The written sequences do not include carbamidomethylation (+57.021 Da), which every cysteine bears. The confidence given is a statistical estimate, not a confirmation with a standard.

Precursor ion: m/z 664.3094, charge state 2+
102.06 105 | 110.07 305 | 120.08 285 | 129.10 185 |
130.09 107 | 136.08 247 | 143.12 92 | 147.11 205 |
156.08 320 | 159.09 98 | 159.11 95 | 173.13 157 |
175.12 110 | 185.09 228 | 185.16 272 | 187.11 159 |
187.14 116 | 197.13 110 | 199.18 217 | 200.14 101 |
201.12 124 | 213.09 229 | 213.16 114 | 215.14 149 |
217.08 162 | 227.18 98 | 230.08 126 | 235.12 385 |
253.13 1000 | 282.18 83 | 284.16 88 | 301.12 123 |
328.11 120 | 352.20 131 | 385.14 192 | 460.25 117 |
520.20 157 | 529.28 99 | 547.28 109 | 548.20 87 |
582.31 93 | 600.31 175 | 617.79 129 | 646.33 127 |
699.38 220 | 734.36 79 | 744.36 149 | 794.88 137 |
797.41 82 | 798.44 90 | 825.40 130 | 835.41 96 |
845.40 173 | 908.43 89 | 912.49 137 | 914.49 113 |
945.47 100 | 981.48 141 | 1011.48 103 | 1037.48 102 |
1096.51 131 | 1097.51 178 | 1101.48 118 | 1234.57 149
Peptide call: DPDGYSIEVVPH, high, 99%
PTMs: none; Elemental formula: C59H86N14O21; Calculated mass: 1326.6092 Da; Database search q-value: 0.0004; Neutral mass: 1326.604 Da; Specificity: one end was not made by the enzyme
Ions assigned:
mz,ion
253.13,y2
235.12,y2-H2O
156.08,y1
110.07,immonium H
136.08,immonium Y
213.09,b2
185.09,a2
385.14,b4
1097.51,y10-H2O
520.20,a5
352.20,y3
328.11,b3
102.06,immonium E
548.20,b5

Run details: Proteolysis was carried out with trypsin. Frag. method: HCD.